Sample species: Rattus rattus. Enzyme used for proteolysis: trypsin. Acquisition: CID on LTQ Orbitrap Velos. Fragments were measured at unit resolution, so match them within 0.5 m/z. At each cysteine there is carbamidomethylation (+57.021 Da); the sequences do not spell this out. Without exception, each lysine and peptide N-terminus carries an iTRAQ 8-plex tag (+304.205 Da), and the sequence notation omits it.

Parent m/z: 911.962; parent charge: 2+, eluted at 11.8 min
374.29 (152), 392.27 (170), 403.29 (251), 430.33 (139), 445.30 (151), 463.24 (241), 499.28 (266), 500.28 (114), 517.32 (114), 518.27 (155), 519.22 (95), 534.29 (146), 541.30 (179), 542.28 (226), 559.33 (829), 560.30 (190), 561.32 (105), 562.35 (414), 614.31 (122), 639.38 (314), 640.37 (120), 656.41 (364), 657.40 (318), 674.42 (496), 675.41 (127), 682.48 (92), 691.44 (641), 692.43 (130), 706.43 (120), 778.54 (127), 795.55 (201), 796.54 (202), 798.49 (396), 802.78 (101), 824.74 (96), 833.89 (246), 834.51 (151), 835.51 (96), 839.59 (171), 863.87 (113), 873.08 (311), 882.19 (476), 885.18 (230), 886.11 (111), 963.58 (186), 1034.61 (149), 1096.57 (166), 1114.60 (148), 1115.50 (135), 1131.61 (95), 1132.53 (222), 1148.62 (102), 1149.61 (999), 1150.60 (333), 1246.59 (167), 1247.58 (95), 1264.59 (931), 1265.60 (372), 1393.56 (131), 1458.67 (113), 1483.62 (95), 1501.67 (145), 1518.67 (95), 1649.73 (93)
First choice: SAVESGQADDERVR [firm, 99%]
Modifications: only the fixed ones | Formula: C66[13C]7H123N24[15N]O29 | Explained intensity: 53% | Cleavages seen: 10 of 13 | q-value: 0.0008 | Protein match: Immunoglobulin-binding protein 1 (Igbp1, O08836)
Assigned peaks: 392.27 is b1; 430.33 is y3; 445.30 is b2-H2O; 463.24 is b2; 534.29 is a3; 541.30 is y4-H2O; 542.28 is y4-NH3; 559.33 is y4; 560.30 is y4 M+1; 562.35 is b3; 674.42 is y5; 675.41 is y5 M+1; 691.44 is b4; 692.43 is b4 M+1; 778.54 is b5; 963.58 is b7; 1034.61 is b8; 1131.61 is b9-H2O; 1132.53 is y10; 1149.61 is b9; 1150.60 is b9 M+1; 1246.59 is b10-H2O; 1264.59 is b10; 1265.60 is b10 M+1; 1393.56 is b11